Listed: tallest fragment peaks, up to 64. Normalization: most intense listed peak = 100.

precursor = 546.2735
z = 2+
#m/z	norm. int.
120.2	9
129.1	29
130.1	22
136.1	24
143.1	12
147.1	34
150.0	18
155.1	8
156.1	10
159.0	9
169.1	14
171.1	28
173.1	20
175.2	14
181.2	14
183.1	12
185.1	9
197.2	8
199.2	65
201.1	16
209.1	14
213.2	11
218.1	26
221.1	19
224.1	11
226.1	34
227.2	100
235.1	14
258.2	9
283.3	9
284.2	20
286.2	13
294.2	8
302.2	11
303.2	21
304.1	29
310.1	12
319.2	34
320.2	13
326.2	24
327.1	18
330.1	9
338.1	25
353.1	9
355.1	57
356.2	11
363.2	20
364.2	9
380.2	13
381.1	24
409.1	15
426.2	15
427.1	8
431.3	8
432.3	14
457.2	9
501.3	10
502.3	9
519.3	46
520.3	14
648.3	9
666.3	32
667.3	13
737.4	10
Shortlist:
1. [Ammonia-loss]-QNEAFSLTAK (confidence 0.99)
Modified residues: ammonia loss on the N-terminus
Elemental formula: C48H74N12O17
Calculated monoisotopic mass: 1090.5295 Da
Mass error: +2.7 ppm
Order taken from the database: Q1-N2
Ions assigned:
- 355.1: b3
- 519.3: y5
- 226.1: b2
- 319.2: y3
- 147.1: y1
- 666.3: y6
- 129.1: y1-H2O
- 218.1: y2
- 338.1: b3-NH3
- 201.1: y2-NH3
- 426.2: b4
- 409.1: b4-NH3
- 432.3: y4
- 520.3: y5 M+1
- 209.1: b2-NH3
- 667.3: y6 M+1
- 302.2: y3-NH3
- 356.2: b3 M+1
- 737.4: y7
- 648.3: y6-H2O
- 120.2: immonium F

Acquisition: The sample material stems from Mus musculus. Spectra from Orbitrap Fusion Lumos. Expect fragment mass errors of up to 0.5 m/z.